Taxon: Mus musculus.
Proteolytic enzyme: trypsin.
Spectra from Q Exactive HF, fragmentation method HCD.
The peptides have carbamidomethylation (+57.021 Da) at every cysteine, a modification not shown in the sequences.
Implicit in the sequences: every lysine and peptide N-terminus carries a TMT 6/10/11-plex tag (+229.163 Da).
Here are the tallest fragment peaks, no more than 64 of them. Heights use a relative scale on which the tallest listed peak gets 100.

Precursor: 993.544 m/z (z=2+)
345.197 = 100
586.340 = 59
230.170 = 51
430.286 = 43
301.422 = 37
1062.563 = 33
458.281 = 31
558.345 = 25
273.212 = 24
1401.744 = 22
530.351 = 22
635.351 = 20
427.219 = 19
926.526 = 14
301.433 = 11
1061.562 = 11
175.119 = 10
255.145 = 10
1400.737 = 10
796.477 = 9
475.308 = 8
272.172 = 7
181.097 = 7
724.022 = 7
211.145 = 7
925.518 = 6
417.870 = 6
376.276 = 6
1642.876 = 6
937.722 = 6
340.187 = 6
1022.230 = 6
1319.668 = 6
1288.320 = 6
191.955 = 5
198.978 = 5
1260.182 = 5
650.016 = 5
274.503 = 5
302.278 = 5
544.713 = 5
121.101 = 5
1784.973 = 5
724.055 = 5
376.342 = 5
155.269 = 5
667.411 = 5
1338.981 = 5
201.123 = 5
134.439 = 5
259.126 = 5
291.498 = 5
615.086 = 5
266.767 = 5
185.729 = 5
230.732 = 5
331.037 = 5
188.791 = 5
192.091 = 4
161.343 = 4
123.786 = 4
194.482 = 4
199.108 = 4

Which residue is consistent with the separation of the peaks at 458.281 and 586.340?
Taking the difference yields 128.059, in agreement with glutamine (Q), residue mass 128.059.

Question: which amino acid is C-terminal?
R, arginine.

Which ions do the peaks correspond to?
175.12 [y1]; 272.17 [y2]; 635.35 [y5]; 1061.56 [y9]; 1400.74 [y12]; 345.20 [b1]; 458.28 [b2]; 586.34 [b3]; 796.48 [b5]; 925.52 [b6]; 255.15 [y2-NH3]; 430.29 [a2]; 558.35 [a3]; 181.10 [int(PT-H2O)]; 199.11 [int(PT)]; 201.12 [int(TV)]; 211.15 [int(PL)]; 340.19 [int(PLE)]; 427.22 [int(EPTV)]; 230.17 [intact tag]

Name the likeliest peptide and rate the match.
DLQPLEPTVELYSPR [99%]

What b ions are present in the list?
b1, b2, b3, b5 and b6.

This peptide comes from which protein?
Tau-tubulin kinase 2 (Ttbk2, Q3UVR3), residues 694 to 708.